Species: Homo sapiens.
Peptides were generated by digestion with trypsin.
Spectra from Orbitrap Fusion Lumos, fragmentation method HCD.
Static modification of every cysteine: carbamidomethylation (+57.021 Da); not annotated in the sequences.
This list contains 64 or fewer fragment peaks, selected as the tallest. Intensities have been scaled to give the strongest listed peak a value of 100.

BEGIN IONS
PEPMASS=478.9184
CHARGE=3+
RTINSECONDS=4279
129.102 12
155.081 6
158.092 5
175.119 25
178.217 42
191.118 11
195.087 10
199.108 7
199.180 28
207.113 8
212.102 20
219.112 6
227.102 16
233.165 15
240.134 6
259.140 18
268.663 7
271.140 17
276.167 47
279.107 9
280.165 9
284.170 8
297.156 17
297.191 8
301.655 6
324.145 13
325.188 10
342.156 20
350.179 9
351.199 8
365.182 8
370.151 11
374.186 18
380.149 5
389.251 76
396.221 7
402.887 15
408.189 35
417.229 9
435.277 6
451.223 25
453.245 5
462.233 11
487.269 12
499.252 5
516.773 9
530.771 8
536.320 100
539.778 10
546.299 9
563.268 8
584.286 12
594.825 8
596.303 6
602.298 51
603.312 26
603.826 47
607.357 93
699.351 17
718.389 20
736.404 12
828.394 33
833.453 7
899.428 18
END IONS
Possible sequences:
  MK[GG]IDPEAFITR - secure
Monoisotopic mass: 1433.7337 Da
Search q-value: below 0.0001
Protein: Stalled ribosome sensor GCN1 (GCN1, Q92616)
Residues: 694-704
Species: Homo sapiens
Order taken from the database: M1-K2
Marked peaks: 536.320 = y4, 607.357 = y5, 389.251 = y3, 602.298 = b4, 276.167 = y2, 828.394 = b6, 175.119 = y1, 718.389 = y6-H2O, 259.140 = y2-NH3, 899.428 = b7, 374.186 = b2, 699.351 = b5, 227.102 = int. PE, 584.286 = b4-H2O, 487.269 = b3, 736.404 = y6, 191.118 = int. AF-CO, 417.229 = y7++, 350.179 = b5++, 268.663 = y4++, 833.453 = y7, 199.108 = int. PE-CO, 301.655 = b4++, 219.112 = int. AF, 158.092 = y1-NH3